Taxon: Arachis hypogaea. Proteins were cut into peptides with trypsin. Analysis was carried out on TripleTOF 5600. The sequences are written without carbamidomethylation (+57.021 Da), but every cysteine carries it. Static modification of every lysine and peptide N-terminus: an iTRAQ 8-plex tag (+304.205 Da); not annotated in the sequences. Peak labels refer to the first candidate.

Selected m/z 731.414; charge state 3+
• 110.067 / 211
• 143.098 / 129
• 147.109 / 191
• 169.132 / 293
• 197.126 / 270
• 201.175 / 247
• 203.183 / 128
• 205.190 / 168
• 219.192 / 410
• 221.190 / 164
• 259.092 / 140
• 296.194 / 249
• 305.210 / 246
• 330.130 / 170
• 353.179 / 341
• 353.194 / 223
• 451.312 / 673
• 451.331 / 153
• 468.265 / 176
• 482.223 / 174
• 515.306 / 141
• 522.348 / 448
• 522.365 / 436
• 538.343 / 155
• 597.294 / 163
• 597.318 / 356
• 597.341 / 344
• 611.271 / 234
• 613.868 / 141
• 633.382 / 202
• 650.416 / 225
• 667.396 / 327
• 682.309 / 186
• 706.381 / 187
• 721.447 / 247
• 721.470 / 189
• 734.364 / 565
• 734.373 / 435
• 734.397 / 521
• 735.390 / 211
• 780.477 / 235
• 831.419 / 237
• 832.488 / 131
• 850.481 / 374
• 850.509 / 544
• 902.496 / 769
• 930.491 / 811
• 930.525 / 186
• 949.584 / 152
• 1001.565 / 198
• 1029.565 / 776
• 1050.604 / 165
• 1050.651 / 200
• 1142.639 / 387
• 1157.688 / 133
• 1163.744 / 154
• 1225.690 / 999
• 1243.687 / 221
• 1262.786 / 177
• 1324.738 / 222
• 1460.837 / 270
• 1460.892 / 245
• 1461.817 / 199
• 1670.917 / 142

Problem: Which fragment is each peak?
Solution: y1 (451.312), y2 (522.348), y3 (650.416), y4 (721.447), y5 (850.481), y7 (1050.604), y9 (1262.786), b1 (468.265), b2 (597.318), b3 (734.373), b4 (831.419), b5 (930.491), b6 (1029.565), b7 (1142.639), b8 (1243.687), b12 (1670.917), y3-NH3 (633.382), y5-H2O (832.488), b8-H2O (1225.690), b9-H2O (1324.738), a3 (706.381), a5 (902.496), a6 (1001.565), int. PV-CO (169.132), int. PV (197.126), int. PVV (296.194), tag ion (305.210)

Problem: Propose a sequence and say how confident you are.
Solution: YEHPVVLTVEAQAK
Est. probability: 99%

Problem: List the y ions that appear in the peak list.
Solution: y1, y2, y3, y4, y5, y7 and y9.

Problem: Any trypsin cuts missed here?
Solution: Zero missed sites.

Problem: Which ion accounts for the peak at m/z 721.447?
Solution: The signal at m/z 721.447 corresponds to y4, namely the last 4 residues (AQAK), charge 1+.

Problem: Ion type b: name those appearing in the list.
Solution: b1, b2, b3, b4, b5, b6, b7, b8 and b12.